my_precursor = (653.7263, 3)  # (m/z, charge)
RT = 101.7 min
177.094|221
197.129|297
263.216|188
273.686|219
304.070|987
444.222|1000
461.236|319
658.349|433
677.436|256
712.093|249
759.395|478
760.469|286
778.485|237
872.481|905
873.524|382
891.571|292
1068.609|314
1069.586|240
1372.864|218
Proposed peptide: VHLTILTLPVLTTLPGDR - highly likely
Formula: C90H155N23O25
Theoretical neutral mass: 1958.1564 Da
Share of listed intensity explained: 60%
Backbone bonds with an ion: 7 of 17
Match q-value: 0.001
Source protein: Hemicentin-2 (Hmcn2, A2AJ76)
Location: 4155-4172
Species: Mus musculus
Neutral mass: 1958.157 Da
Stretches of unproven order: V1-L6, P9-V10, T13-L14, P15-R18
Assignments: 197.129 int. PV | 444.222 y4 | 658.349 y6 | 677.436 b6 | 759.395 y7 | 760.469 b7-H2O | 778.485 b7 | 872.481 y8 | 891.571 b8 | 1068.609 y10

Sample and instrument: The sample originates from Mus musculus. Recorded for this sample: strain: C57BL/6J; genotype: wild type; material: peritoneum; site: original labeled patch; treatment: surface matrix labeling with NHS-biotin and distant injury; time: 24 hours post injury; extract: streptavidin pulldown of biotin-labeled matrix. The digestion used trypsin. Acquisition details: instrument Q Exactive HF, fragmentation HCD.